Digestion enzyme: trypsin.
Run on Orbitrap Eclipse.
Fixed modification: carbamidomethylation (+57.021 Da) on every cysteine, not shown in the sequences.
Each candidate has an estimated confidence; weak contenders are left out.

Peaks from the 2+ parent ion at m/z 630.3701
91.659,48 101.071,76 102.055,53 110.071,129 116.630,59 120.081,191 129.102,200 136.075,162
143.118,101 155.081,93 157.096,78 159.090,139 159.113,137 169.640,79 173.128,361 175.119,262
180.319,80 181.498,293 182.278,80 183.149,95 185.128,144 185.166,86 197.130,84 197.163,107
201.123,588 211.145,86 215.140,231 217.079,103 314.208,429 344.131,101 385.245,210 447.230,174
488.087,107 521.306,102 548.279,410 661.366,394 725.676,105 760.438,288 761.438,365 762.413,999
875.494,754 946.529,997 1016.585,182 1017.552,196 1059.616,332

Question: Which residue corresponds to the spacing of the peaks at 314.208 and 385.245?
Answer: Difference 71.037, in line with alanine (A) (residue mass 71.037).

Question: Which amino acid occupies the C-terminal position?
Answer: It is arginine (R).

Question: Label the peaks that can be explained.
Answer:
- 175.119: y1
- 447.230: y4
- 548.279: y5
- 661.366: y6
- 762.413: y7
- 875.494: y8
- 946.529: y9
- 1059.616: y10
- 201.123: b2
- 314.208: b3
- 385.245: b4
- 521.306: y10-H2O²⁺
- 173.128: a2
- 185.128: internal LA
- 197.130: internal LT-H2O
- 215.140: internal LT
- 101.071: Q immonium

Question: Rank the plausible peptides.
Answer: SLLALTLTSQGR
P(correct): 99%

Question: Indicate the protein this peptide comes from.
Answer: HEAT repeat-containing protein 1 (TGME49_311030, A0A125YY44), residues 2845 to 2856.

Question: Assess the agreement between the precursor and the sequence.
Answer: The mass error is +0.9 ppm, as the calculated m/z is 630.3695.